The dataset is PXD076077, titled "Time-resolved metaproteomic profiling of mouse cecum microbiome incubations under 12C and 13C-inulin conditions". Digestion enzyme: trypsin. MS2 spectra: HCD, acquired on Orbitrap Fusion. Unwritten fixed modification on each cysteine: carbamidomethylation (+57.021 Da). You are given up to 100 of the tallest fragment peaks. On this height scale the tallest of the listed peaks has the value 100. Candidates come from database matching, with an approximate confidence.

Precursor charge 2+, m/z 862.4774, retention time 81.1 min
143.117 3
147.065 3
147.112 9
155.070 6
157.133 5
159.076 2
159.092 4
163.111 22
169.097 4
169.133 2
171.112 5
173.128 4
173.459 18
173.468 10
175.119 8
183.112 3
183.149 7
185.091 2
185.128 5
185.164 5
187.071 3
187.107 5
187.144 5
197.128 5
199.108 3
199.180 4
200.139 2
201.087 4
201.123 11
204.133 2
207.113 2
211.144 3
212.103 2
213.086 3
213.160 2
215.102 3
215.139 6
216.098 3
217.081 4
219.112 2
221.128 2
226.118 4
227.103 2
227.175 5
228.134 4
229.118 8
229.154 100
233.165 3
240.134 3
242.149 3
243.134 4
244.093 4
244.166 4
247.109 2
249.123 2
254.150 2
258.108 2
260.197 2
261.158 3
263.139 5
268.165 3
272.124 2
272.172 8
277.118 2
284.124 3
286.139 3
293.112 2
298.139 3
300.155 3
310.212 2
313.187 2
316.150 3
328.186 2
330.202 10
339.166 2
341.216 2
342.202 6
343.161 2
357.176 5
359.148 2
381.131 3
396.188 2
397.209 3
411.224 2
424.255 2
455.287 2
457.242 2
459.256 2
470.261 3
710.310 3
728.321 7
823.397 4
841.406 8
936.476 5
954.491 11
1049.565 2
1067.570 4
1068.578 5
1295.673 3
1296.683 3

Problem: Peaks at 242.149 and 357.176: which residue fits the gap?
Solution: Gap 115.027: aspartate (D), residue mass 115.027.

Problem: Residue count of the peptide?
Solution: Peptide length = 18 residues.

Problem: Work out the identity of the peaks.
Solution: 229.15 y2, 330.20 y3, 185.13 b2, 242.15 b3, 357.18 b4, 728.32 b9, 841.41 b10, 954.49 b11, 1067.57 b12, 1295.67 b14, 211.14 y2-18, 339.17 b4-18, 710.31 b9-18, 823.40 b10-18, 936.48 b11-18, 1049.57 b12-18, 157.13 a2, 244.09 internal AGD, 286.14 internal GDI, 298.14 internal DVT-18, 316.15 internal DVT, 328.19 internal LDV, 342.20 internal DIL, 455.29 internal DILL, 1068.58 b12 iso1, 1296.68 b14 iso1

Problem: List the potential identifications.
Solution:
  LAGDAGAGDILLLDVTPL (prob. 0.99)

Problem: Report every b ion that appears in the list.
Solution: b2, b3, b4, b9, b10, b11, b12 and b14.

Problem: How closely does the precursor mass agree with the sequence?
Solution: Theoretical m/z = 862.4775, thus error = -0.1 ppm.